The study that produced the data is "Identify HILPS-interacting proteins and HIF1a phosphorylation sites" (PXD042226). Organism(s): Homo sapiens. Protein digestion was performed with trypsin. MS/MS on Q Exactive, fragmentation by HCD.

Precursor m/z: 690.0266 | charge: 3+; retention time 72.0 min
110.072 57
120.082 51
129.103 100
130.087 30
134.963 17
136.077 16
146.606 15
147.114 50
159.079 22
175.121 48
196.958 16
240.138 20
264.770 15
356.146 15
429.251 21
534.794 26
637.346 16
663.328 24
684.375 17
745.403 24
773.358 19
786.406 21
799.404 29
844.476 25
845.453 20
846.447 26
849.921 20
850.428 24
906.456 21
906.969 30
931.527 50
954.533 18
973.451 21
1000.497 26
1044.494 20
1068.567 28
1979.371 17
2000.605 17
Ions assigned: {"147.114": "y1 +K", "745.403": "y6", "844.476": "y7 +V", "931.527": "y8 +S", "1068.567": "y9 +H", "534.794": "y9²⁺", "799.404": "y14²⁺", "849.921": "y15²⁺ +T", "906.456": "y16²⁺ +L", "1000.497": "b9", "129.103": "y1-H2O", "130.087": "y1-NH3", "240.138": "b2-NH3", "110.072": "imm. H", "850.428": "y15²⁺+i"}
Proposed peptide: KQLTEEDGVHSVIEENIK
Est. probability: 90%
PTMs: none; Elemental formula: C88H146N24O33; Precursor error: +4.6 ppm; Cleavages seen: 8 of 17; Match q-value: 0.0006; Protein: Acetyl-CoA carboxylase 1 (ACACA, Q13085); Neutral mass: 2067.058 Da